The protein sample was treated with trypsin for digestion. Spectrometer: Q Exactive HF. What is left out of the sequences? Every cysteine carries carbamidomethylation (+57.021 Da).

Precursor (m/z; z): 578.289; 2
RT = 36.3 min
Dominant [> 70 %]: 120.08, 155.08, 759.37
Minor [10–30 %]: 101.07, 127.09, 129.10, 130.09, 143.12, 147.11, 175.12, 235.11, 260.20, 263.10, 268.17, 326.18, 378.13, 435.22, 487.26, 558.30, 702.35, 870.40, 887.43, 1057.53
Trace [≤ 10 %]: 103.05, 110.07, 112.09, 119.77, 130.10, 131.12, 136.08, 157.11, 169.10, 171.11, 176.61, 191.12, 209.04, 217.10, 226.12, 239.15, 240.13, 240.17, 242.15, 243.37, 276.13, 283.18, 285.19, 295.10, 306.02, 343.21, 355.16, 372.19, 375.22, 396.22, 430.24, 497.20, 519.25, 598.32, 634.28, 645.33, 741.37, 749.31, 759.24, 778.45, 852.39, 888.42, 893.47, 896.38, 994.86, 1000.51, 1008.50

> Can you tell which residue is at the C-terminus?
That is lysine (K).

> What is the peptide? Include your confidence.
FDDFQKDLK
Confidence: secure

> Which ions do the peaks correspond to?
120.08 imm. F
129.10 y1-H2O
260.20 y2
147.11 y1
378.13 b3
235.11 a2
130.09 y1-NH3
101.07 imm. Q
263.10 b2
1008.50 y8
893.47 y7
896.38 b7
778.45 y6
519.25 int DFQK
375.22 y3
372.19 int QKD